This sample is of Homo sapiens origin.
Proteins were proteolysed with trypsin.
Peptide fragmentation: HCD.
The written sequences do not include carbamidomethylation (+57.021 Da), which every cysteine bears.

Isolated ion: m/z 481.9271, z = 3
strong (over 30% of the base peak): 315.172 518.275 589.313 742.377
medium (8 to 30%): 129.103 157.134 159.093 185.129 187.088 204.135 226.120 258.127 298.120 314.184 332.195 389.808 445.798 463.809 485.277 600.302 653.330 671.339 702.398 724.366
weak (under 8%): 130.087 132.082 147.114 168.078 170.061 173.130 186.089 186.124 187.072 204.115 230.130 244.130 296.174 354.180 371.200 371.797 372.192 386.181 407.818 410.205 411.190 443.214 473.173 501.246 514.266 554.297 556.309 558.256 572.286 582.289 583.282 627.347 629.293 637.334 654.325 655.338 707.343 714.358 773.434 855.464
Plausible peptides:
* DKQLDAAIAWQGK (confidence 0.99)
Modified residues: none
Theoretical neutral mass: 1442.7518 Da
Protein: Protein misato homolog 1 (MSTO1, Q9BUK6)
Position in protein: 88-100
Identified fragments: y1-H2O+ 129.103 | y1-NH3+ 130.087 | y1+ 147.114 | int. AI-CO 157.134 | W immonium 159.093 | int. AI 185.129 | int. QG 186.089 | y2-H2O+ 186.124 | int. DA 187.072 | y2+ 204.135 | b2-H2O+ 226.120 | int. AW-CO 230.130 | b2+ 244.130 | int. AW 258.127 | y3-H2O+ 314.184 | y3+ 332.195 | b3-H2O+ 354.180 | b3+ 372.192 | b4+ 485.277 | y4-NH3+ 501.246 | y4+ 518.275 | y5-NH3+ 572.286 | b5-H2O+ 582.289 | y5+ 589.313 | b5+ 600.302 | b6-H2O+ 653.330 | b6+ 671.339 | y6+ 702.398 | b7-H2O+ 724.366 | b7+ 742.377 | y7+ 773.434 | b8+ 855.464